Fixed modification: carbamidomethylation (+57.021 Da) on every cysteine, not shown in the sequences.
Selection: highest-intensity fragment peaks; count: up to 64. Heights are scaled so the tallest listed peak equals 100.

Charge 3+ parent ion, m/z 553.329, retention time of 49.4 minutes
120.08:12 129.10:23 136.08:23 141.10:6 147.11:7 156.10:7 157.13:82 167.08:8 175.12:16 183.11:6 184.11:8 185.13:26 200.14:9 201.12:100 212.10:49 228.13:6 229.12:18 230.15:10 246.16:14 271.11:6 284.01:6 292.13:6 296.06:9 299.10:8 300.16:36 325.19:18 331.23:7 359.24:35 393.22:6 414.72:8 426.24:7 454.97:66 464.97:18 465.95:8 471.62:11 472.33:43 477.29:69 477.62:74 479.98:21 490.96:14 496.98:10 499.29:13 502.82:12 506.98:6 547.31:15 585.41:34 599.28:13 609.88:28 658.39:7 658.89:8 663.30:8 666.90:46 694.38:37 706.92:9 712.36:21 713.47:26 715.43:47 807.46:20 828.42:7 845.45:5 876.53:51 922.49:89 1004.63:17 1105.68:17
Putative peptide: DIPNLTKYQIILAR
ID confidence: 99%
PTMs: none
Elemental formula: C76H128N20O21
Protein match: Fanconi anemia group M protein (FANCM, Q8IYD8)
Observed mass: 1656.965 Da
Ion assignments: {"a2": 201.12, "y12^3+ iso1": 477.62, "y12^3+": 477.29, "y7": 876.53, "y12^2+": 715.43, "y11^2+": 666.90, "y4": 472.33, "y3": 359.24, "y5": 585.41, "y10^2+": 609.88, "y6": 713.47, "imm(Y)": 136.08, "b2": 229.12, "IPN internal": 325.19, "y8": 1004.63, "y9": 1105.68, "y1": 175.12, "y2": 246.16, "y8^2+": 502.82, "b12^2+": 706.92, "y11-NH3^2+ iso1": 658.89, "y11-NH3^2+": 658.39, "PNLT internal": 426.24, "TKY internal": 393.22}

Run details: Sample organism: Homo sapiens. Peptides were generated by digestion with trypsin. Fragmentation = HCD.